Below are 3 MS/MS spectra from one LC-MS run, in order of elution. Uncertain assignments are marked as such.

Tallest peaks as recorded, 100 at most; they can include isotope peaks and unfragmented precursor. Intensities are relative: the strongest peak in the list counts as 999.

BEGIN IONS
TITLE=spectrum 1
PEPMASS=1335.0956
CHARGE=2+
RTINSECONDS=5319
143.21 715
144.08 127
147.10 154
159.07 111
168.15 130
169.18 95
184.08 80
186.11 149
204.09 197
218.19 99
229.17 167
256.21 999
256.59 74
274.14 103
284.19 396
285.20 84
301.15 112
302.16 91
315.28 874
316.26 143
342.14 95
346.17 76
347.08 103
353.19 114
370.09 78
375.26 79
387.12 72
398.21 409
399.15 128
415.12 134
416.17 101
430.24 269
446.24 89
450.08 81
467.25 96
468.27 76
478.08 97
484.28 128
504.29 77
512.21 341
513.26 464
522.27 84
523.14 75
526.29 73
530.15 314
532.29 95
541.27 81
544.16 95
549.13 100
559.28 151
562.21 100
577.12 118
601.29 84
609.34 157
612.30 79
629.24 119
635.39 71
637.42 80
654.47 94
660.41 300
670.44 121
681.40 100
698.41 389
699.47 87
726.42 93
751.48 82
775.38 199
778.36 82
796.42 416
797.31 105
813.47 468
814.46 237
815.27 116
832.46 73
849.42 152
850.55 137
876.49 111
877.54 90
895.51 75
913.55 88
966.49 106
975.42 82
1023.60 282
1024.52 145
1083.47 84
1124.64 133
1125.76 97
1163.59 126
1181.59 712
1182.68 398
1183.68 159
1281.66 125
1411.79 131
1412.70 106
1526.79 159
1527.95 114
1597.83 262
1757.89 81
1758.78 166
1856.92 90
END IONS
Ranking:
1. [Carbamidomethyl]-LLNNWDVC[Carbamidomethyl]ADMVGTFTDTEDPAK - 0.75
Peak labels: 143.21 a1, 147.10 y1, 159.07 immonium W, 218.19 y2, 256.21 a2, 284.19 b2, 315.28 y3, 398.21 b3, 399.15 b3 iso1, 430.24 y4, 484.28 a4, 512.21 b4, 541.27 y5-H2O, 559.28 y5, 660.41 y6, 670.44 a5, 681.40 b5-NH3, 698.41 b5, 699.47 b5 iso1, 775.38 y7, 796.42 b6-NH3, 797.31 b6-NH3 iso1, 813.47 b6, 814.46 b6 iso1, 876.49 y8, 895.51 b7-NH3, 1023.60 y9, 1024.52 y9 iso1, 1124.64 y10, 1125.76 y10 iso1, 1163.59 y11-H2O, 1181.59 y11, 1182.68 y11 iso1, 1411.79 y13, 1412.70 y13 iso1, 1526.79 y14, 1527.95 y14 iso1, 1597.83 y15, 1757.89 y16, 1856.92 y17

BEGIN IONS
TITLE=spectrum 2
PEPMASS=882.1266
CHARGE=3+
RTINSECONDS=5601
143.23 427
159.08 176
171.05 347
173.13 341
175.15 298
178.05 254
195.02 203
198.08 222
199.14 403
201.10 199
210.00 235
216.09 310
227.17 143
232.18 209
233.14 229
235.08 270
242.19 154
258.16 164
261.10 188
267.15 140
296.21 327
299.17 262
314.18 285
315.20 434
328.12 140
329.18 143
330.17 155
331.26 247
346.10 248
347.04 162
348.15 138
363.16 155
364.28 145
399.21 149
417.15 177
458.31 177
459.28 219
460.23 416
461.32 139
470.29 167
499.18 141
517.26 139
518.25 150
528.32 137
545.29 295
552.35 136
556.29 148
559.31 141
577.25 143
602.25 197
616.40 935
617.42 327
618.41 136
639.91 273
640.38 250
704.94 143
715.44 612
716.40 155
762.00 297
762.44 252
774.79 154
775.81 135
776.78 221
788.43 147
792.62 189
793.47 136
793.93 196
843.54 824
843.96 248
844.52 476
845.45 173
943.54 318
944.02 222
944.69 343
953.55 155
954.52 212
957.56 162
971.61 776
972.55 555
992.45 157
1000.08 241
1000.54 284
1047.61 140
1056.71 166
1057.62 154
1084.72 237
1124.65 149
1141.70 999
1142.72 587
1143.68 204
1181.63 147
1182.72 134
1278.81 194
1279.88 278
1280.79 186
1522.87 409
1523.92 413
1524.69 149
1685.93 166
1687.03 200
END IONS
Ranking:
1. GIQSFLLSIYN[Deamidated]EHGIQQVGVEVGR - 0.45
2. GIQSFLLSIYNEHGIQQ[Deamidated]VGVEVGR - 0.45
Peak labels, taking the likeliest candidate: 143.23 a2, 171.05 b2, 175.15 y1, 232.18 y2, 299.17 b3, 331.26 y3, 460.23 y4, 461.32 y4 iso1, 470.29 y13+++, 559.31 y5, 616.40 y6, 617.42 y6 iso1, 639.91 y12++, 715.44 y7, 716.40 y7 iso1, 762.00 y14++, 843.54 y8, 943.54 y17++, 953.55 y9-H2O, 954.52 y9-NH3, 971.61 y9, 972.55 y9 iso1, 1000.08 y18++, 1056.71 y19++, 1084.72 y10, 1124.65 y11-NH3, 1141.70 y11, 1142.72 y11 iso1, 1278.81 y12, 1522.87 y14, 1523.92 y14 iso1, 1685.93 y15, 1687.03 y15 iso1

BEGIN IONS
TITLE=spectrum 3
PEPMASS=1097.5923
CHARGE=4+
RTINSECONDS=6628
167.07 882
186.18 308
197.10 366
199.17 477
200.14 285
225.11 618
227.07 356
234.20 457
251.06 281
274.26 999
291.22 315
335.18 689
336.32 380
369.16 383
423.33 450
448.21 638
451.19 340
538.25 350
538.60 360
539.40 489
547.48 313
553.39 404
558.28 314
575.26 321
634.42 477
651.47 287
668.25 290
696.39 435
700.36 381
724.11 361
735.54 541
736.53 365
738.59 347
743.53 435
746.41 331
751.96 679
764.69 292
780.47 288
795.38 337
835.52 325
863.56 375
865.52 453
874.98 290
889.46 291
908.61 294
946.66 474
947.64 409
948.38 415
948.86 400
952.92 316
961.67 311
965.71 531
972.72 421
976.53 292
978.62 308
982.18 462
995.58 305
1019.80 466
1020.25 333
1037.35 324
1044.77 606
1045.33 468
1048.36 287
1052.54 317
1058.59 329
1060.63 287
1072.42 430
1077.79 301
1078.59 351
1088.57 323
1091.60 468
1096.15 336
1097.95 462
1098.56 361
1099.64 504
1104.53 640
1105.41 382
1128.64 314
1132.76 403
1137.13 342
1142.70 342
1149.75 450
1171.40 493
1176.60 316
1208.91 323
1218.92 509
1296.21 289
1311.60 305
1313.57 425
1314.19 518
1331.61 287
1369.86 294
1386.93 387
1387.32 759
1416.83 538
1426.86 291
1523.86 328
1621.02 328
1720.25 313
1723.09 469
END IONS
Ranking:
1. LLSHSLLVTLAC[Carbamidomethyl]H[Carbamidomethyl]LPNDFTPAVHASLDKFLANVSTVLTSK - 0.70
Peak labels: 199.17 a2, 234.20 y2, 335.18 y3, 448.21 y4, 538.25 b5, 547.48 y5, 651.47 b6, 735.54 y7, 751.96 b13++, 764.69 b7, 863.56 b8, 889.46 b24+++, 1019.80 y10, 1045.33 b18++, 1077.79 b10, 1099.64 y21++, 1104.53 y30+++, 1132.76 y11, 1208.91 y33+++, 1386.93 y26++, 1723.09 y16

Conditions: Proteolysis: trypsin. The fragmentation method was HCD. Low-resolution MS/MS; allow 0.5 m/z on fragment masses.